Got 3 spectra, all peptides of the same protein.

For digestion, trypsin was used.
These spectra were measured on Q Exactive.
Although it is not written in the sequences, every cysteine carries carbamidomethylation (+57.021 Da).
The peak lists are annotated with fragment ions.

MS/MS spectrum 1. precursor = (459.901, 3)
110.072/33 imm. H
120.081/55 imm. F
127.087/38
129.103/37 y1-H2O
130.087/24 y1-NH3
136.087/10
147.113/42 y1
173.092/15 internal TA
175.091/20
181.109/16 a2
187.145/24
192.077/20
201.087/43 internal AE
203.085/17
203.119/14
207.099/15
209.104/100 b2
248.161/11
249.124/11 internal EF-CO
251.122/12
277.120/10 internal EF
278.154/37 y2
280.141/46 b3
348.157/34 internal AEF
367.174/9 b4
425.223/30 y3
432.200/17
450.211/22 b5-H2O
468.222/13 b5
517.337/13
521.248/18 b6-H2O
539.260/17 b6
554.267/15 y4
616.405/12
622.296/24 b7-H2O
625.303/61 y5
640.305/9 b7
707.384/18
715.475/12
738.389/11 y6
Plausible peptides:
1. AHASTATIAEFMK (0.99)

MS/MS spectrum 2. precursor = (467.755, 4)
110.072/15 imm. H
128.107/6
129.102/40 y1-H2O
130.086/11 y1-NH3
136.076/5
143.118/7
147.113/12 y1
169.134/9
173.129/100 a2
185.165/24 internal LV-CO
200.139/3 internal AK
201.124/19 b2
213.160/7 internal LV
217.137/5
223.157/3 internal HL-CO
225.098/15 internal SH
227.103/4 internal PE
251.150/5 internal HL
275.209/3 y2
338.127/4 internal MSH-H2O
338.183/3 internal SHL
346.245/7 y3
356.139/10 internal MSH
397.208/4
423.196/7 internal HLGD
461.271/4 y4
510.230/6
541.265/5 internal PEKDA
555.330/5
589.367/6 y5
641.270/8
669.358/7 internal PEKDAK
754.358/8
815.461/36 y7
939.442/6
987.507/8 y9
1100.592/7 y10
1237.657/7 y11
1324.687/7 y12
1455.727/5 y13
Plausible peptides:
1. SLVLMSHLGDPEKDAKK (0.99)

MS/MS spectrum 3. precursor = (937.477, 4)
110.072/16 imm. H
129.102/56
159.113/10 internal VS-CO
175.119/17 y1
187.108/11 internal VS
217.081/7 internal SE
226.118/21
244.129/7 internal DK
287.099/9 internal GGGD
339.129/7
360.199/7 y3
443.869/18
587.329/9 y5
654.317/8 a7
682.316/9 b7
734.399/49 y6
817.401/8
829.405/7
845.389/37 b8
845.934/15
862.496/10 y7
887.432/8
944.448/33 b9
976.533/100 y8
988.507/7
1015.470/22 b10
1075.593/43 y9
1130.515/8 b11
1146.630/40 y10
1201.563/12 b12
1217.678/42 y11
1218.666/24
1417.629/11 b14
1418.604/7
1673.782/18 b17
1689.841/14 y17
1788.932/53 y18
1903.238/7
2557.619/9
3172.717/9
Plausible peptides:
1. GTSEVAHYVADATDKGAVSVVGGGDSVAAVNKFNLANR (0.99)

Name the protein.
Phosphoglycerate kinase (pgk, A0A0B7GTT2, Treponema phagedenis).

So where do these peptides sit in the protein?
SLVLMSHLGDPEKDAKK (53-69), AHASTATIAEFMK (174-186), GTSEVAHYVADATDKGAVSVVGGGDSVAAVNKFNLANR (353-390).

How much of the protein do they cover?
68 of its 419 residues (16%).